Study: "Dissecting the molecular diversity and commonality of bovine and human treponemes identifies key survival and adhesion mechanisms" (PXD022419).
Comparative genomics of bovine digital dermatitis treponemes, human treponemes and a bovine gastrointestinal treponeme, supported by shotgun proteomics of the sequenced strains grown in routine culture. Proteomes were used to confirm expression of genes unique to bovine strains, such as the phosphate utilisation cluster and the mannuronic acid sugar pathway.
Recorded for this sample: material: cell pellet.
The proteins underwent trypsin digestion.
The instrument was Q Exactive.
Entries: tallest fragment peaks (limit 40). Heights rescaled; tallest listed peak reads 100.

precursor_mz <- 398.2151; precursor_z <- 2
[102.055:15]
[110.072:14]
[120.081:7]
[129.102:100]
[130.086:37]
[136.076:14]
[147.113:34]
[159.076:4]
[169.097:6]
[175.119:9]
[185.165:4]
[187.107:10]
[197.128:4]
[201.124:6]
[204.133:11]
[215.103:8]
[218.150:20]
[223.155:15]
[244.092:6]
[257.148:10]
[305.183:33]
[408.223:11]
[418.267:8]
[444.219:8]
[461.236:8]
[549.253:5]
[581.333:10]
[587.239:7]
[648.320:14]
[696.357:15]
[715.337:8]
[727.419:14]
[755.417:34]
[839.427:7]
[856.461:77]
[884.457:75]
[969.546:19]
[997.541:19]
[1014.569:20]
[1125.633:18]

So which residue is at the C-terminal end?
K (lysine).

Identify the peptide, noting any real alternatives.
VDYITGK
ID confidence: almost certain
Competing matches: -

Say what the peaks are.
129.102 -> y1-H2O, 130.086 -> y1-NH3, 136.076 -> Imm-Y, 147.113 -> y1, 187.107 -> a2, 201.124 -> y4-NH3^2, 204.133 -> y2, 215.103 -> b2, 305.183 -> y3, 418.267 -> y4, 581.333 -> y5, 696.357 -> y6

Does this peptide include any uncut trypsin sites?
No.

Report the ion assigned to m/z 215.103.
m/z 215.103: b2, the first 2 residues (VD), charge 1+.